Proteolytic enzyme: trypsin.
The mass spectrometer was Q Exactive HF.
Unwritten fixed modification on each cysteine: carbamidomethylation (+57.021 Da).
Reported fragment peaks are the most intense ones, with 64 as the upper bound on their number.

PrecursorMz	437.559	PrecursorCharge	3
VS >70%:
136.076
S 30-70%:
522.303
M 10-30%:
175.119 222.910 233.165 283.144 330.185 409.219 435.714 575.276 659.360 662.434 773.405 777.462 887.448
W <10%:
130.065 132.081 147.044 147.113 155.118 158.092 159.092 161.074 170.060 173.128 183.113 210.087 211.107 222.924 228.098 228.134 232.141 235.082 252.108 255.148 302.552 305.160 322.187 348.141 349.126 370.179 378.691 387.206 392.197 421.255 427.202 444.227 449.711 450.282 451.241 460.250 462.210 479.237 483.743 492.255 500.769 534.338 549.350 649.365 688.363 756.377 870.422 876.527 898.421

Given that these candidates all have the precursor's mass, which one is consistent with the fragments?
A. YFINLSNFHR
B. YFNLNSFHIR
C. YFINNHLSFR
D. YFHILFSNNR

YFINNHLSFR, choice C.

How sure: secure, 99%
Assignments:
175.119 y1
322.187 y2
409.219 y3
522.303 y4
659.360 y5
330.185 y5 2+
773.405 y6
387.206 y6 2+
887.448 y7
444.227 y7 2+
500.769 y8 2+
158.092 y1-NH3
305.160 y2-NH3
756.377 y6-NH3
378.691 y6-NH3 2+
870.422 y7-NH3
435.714 y7-NH3 2+
492.255 y8-NH3 2+
283.144 a2
228.134 IN internal
252.108 NH internal
479.237 INNH internal
136.076 immonium Y
Likely co-fragmented peptide: GMGSTVDLVFRK (3+), giving y1 147.113, y3 450.282, y4 549.350, y5 662.434, y6 777.462, y7 876.527